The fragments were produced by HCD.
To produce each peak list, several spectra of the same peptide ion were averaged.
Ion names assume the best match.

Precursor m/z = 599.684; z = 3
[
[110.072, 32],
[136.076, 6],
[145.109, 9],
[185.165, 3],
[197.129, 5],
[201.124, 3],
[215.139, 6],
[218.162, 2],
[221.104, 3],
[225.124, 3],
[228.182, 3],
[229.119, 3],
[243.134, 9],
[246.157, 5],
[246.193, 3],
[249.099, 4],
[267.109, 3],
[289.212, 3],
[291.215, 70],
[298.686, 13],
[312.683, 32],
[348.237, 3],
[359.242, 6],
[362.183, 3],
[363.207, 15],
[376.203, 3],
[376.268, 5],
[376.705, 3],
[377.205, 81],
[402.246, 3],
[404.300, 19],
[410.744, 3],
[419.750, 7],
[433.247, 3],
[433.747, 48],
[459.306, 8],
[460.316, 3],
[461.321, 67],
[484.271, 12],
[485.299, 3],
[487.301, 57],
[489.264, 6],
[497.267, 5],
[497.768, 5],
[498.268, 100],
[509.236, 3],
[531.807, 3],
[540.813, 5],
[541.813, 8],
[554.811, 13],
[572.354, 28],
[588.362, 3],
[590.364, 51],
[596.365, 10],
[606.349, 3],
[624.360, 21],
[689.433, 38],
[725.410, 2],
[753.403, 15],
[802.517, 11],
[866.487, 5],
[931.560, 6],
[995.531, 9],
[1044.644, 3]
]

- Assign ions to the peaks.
  Imm-H 110.072 | intact tag 145.109 | int VE-28 201.124 | int EL-28 215.139 | a1 218.162 | int EL-18 225.124 | int VE 229.119 | int EL 243.134 | b1 246.157 | int HE-18 249.099 | int HE 267.109 | y1 291.215 | b4^2+ 312.683 | b2 359.242 | b5^2+ 377.205 | y2 404.300 | b6^2+ 433.747 | a3 459.306 | a3 iso1 460.316 | y3 461.321 | b3 487.301 | b7-18^2+ 489.264 | b7^2+ 498.268 | int HELE 509.236 | b8^2+ 554.811 | y4-18 572.354 | y4 590.364 | a4 596.365 | b4-18 606.349 | b4 624.360 | y5 689.433 | a5 725.410 | b5 753.403 | y6 802.517 | b6 866.487 | y7 931.560 | b7 995.531 | y8 1044.644

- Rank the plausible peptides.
  (+144.10)-TLQHELEIVEGIK(+144.10) 0.99

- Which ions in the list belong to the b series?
  b1, b2, b3, b4, b5, b6, b7 and b8.

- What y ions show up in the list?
  y1, y2, y3, y4, y5, y6, y7 and y8.

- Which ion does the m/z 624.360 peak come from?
  The ion at m/z 624.360 is b4, corresponding to the first 4 residues (TLQH), charge 1+.